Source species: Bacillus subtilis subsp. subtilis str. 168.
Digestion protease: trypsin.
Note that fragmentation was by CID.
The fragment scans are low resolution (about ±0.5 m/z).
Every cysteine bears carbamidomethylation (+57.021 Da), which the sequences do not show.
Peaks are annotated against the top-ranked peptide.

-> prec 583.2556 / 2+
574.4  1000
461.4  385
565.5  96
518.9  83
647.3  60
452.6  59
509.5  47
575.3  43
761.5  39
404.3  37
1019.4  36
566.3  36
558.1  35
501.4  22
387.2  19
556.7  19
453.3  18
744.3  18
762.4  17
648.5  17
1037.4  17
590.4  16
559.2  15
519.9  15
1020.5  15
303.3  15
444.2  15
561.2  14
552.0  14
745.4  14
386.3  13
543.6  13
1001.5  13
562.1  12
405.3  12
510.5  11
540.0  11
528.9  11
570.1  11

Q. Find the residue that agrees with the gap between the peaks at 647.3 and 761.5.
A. The gap comes to 114.2. The residue that fits is asparagine (N), residue mass 114.0.

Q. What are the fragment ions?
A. 404.3 (y3 +TRK) | 647.3 (y5 +GW) | 761.5 (y6 +N) | 461.4 (y7^2 +C) | 518.9 (y8^2 +D) | 558.1 (b5-H2O) | 574.4 (p-H2O^2) | 648.5 (y5 isotope) | 762.4 (y6 isotope)

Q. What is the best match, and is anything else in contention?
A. EDCNGWTRK [99%]